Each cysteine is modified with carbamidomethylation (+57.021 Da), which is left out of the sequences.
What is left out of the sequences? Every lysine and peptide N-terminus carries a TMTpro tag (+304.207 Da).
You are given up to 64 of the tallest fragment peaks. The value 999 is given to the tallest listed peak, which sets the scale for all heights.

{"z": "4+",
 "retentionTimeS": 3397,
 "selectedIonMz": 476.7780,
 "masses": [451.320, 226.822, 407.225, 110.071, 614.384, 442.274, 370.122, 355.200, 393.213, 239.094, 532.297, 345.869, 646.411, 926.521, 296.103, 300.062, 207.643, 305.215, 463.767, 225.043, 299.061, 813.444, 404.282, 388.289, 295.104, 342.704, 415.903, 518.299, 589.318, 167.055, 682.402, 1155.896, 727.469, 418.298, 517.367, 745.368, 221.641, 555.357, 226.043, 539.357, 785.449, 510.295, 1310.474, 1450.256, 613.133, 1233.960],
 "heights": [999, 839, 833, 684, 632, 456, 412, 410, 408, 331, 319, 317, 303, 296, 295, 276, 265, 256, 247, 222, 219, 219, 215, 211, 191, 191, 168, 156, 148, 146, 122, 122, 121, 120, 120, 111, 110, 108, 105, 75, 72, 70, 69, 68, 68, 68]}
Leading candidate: HLEELHNLYK (confidence 50%); HIEELHNLYK (confidence 50%)
Measured neutral mass: 1903.083 Da
Marked peaks for the leading candidate:
110.071 → Imm-H
221.641 → b(1)²⁺
305.215 → intact tag
342.704 → b(3)²⁺
355.200 → b(6)³⁺
393.213 → b(7)³⁺
407.225 → b(4)²⁺
442.274 → b(1)
451.320 → y(1)
463.767 → b(5)²⁺
532.297 → b(6)²⁺
555.357 → b(2)
589.318 → b(7)²⁺
614.384 → y(2)
727.469 → y(3)
785.449 → a(4)
813.444 → b(4)
926.521 → b(5)

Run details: The peptides come from proteins digested with trypsin. Spectra from Orbitrap Fusion Lumos.